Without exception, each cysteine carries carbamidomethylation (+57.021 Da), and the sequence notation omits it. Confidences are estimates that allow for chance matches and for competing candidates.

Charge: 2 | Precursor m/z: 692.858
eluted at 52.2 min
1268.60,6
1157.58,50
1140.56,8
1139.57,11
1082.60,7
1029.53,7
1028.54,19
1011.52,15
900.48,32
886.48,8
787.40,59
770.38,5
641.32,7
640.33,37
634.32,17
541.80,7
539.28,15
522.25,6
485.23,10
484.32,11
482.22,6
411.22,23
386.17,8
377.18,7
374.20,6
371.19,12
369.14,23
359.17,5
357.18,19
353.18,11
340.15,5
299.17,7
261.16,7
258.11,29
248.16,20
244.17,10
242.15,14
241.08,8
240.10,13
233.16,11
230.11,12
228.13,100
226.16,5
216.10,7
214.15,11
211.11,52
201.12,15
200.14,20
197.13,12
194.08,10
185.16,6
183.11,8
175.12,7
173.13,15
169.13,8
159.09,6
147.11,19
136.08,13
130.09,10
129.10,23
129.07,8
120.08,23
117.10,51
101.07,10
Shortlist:
* VQEQIFTQYTK, 99%
PTMs: none
Calculated monoisotopic mass: 1383.7034 Da
From protein: Protein Jade-1 (Jade1, Q6ZPI0)
Order not fixed by the main ion series: V1-Q2
Assigned peaks: 101.07 -> imm(Q); 120.08 -> imm(F); 129.10 -> y1-H2O; 130.09 -> y1-NH3; 136.08 -> imm(Y); 147.11 -> y1; 200.14 -> a2; 211.11 -> b2-NH3; 214.15 -> internal QI-CO; 228.13 -> b2; 230.11 -> internal TQ; 233.16 -> internal IF-CO; 240.10 -> internal QE-H2O; 242.15 -> internal QI; 248.16 -> y2; 258.11 -> internal QE; 261.16 -> internal IF; 340.15 -> b3-NH3; 353.18 -> internal EQI-H2O; 357.18 -> b3; 359.17 -> internal FTQ-H2O; 371.19 -> internal EQI; 377.18 -> internal FTQ; 386.17 -> internal QEQ; 411.22 -> y3; 485.23 -> b4; 522.25 -> y4-NH3; 539.28 -> y4; 634.32 -> y10-H2O^2; 640.33 -> y5; 770.38 -> y6-NH3; 787.40 -> y6; 900.48 -> y7; 1011.52 -> y8-NH3; 1028.54 -> y8; 1139.57 -> y9-H2O; 1140.56 -> y9-NH3; 1157.58 -> y9

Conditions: Species: Mus musculus. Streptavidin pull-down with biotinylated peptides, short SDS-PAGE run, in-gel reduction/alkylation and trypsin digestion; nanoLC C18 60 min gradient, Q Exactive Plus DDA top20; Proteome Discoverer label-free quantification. Recorded for this sample: strain: E14 mouse embryonic stem cells; material: cell lysate; genotype: stable expression of human PADI4; extract: cyclic peptide pull-down. Proteins were cut into peptides with trypsin. MS2 fragmentation method: HCD.